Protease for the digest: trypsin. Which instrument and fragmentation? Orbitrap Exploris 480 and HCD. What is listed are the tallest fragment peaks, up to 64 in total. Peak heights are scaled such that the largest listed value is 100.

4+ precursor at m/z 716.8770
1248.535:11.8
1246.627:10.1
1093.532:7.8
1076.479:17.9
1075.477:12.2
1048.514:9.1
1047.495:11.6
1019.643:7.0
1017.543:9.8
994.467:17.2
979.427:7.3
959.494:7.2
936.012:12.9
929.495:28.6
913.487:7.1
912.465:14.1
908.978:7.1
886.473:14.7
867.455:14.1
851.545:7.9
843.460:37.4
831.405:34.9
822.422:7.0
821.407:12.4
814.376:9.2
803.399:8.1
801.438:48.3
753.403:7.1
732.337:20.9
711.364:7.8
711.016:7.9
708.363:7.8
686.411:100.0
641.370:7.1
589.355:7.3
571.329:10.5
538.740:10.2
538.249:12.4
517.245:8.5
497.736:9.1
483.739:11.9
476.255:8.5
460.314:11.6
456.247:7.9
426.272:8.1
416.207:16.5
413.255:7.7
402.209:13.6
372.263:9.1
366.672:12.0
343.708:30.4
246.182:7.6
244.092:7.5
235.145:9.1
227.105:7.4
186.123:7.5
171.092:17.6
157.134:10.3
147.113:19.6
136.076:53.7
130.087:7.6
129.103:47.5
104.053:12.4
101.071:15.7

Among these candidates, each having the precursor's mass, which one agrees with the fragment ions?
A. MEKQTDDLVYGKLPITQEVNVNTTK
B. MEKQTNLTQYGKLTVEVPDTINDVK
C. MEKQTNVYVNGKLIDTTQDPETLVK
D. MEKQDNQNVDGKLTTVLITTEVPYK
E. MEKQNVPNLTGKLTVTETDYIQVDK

MEKQTNVYVNGKLIDTTQDPETLVK, listed as C. b and y ions matched in the spectrum: 2 for A, 5 for B, 21 for C, 2 for D and 2 for E.

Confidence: almost certain
Marked peaks:
686.411 → y6
136.076 → immonium Y
801.438 → y7
129.103 → y1-H2O
831.405 → b7
343.708 → y6(2+)
929.495 → y8
732.337 → b6
147.113 → y1
994.467 → b8
416.207 → b7(2+)
101.071 → immonium Q
886.473 → y16(2+)
867.455 → b15(2+)
912.465 → y8-NH3
936.012 → y17(2+)
104.053 → immonium M
366.672 → b6(2+)
460.314 → y4
1246.627 → y11
1017.543 → y18(2+)
814.376 → b7-NH3
497.736 → b8(2+)
476.255 → int(NVYV)
517.245 → b4
456.247 → y8-H2O(2+)
1093.532 → b9
413.255 → int(NGKL)
246.182 → y2
130.087 → y1-NH3
244.092 → int(QD)
186.123 → int(GK)
227.105 → int(PE)
589.355 → y5
959.494 → b17-H2O(2+)